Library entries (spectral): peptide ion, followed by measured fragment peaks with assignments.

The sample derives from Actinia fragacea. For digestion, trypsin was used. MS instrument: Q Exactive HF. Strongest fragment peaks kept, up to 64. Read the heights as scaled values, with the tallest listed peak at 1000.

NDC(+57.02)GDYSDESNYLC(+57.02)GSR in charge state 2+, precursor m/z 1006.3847
m=1287.525 h=1000 "y11"
m=1200.490 h=528 "y10"
m=956.422 h=527 "y8"
m=479.201 h=524 "y4"
m=592.285 h=492 "y5"
m=229.092 h=480
m=1085.463 h=456 "y9"
m=1622.640 h=440 "y14"
m=204.086 h=431
m=1450.591 h=427 "y12"
m=319.171 h=402 "y3"
m=333.086 h=306 "int(DC(+57.02)G)"
m=389.122 h=265
m=755.346 h=264 "y6"
m=372.096 h=254 "b3-H2O"
m=211.238 h=253
m=138.055 h=233
m=1624.620 h=227
m=1341.665 h=214
m=281.087 h=213
m=888.906 h=212
m=133.043 h=209 "immonium C(cam)"
m=561.168 h=204
m=126.055 h=197
m=1565.604 h=196 "y13"
m=175.118 h=193 "y1"
m=1428.704 h=192
m=211.226 h=181
m=527.118 h=175
m=184.071 h=173
m=544.144 h=159 "b5-H2O"
m=246.119 h=158
m=869.391 h=152 "y7"
m=168.065 h=129
m=136.075 h=125 "immonium Y"
m=144.065 h=112
m=264.061 h=112
m=201.098 h=103
m=472.239 h=102
m=997.373 h=101 "prec-H2O^2"
m=2020.226 h=96
m=1783.644 h=94
m=170.385 h=93
m=1328.902 h=87
m=738.528 h=86
m=917.410 h=84
m=781.505 h=83
m=264.261 h=83
m=533.620 h=82
m=457.111 h=81
m=866.199 h=80
m=275.081 h=79
m=256.772 h=71
m=346.871 h=69
m=339.979 h=69
Estimated confidence: highly likely

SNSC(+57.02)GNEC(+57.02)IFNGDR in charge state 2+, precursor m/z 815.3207
m=1181.502 h=1000 "y10"
m=608.277 h=873 "y5"
m=211.545 h=661
m=881.389 h=572 "y7"
m=461.209 h=477 "y4"
m=202.082 h=457 "b2"
m=1341.527 h=343 "y11"
m=347.166 h=336 "y3"
m=1010.442 h=331 "y8"
m=175.118 h=327 "y1"
m=248.070 h=263 "int(SC(+57.02))"
m=721.361 h=259 "y6"
m=1125.464 h=229
m=110.071 h=216
m=662.758 h=213 "y11-NH3^2"
m=289.114 h=212 "b3"
m=129.102 h=209
m=1011.424 h=187
m=1419.671 h=176
m=884.536 h=172
m=125.707 h=170
m=358.797 h=170
m=104.650 h=167
m=175.173 h=165
m=806.300 h=159
m=261.312 h=158
m=431.747 h=158
m=258.347 h=158
m=144.744 h=146
m=189.007 h=145
m=155.659 h=142
m=161.091 h=139
m=141.256 h=136
Estimated confidence: almost certain

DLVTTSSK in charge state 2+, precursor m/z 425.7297
m=201.123 h=1000 "a2"
m=622.339 h=428 "y6"
m=523.271 h=417 "y5"
m=229.118 h=273 "b2"
m=321.176 h=139 "y3"
m=422.224 h=131 "y4"
m=234.144 h=94 "y2"
m=129.102 h=92 "y1-H2O"
m=504.240 h=84
m=183.112 h=68
m=147.112 h=65 "y1"
m=604.329 h=65 "y6-H2O"
m=246.155 h=59
m=136.075 h=54
m=175.118 h=47
m=130.086 h=34 "y1-NH3"
m=141.102 h=34
m=505.262 h=34 "y5-H2O"
m=110.071 h=33
m=102.055 h=30
m=216.134 h=30 "y2-H2O"
m=375.198 h=29
m=156.102 h=28
m=486.229 h=26
m=641.266 h=26
m=659.279 h=25
m=586.317 h=24
m=322.185 h=23
m=185.164 h=22
m=282.180 h=20
m=120.081 h=19
m=203.102 h=19 "y4-NH3^2"
m=617.322 h=19
m=461.235 h=19
m=458.223 h=18
m=303.166 h=18 "y3-H2O"
m=173.128 h=18
m=184.096 h=17
m=211.359 h=16
m=487.192 h=16
m=558.228 h=16
m=272.123 h=16
m=359.155 h=16
m=187.144 h=16
m=284.160 h=15
m=158.092 h=14
m=440.213 h=14
m=404.213 h=14 "y4-H2O"
m=371.191 h=13
m=328.186 h=13 "b3"
m=229.127 h=13
m=129.066 h=13
m=405.209 h=12
m=312.177 h=11
m=138.091 h=11
m=175.107 h=11
m=736.359 h=11
m=635.316 h=11
m=215.139 h=10
m=358.150 h=10
Estimated confidence: almost certain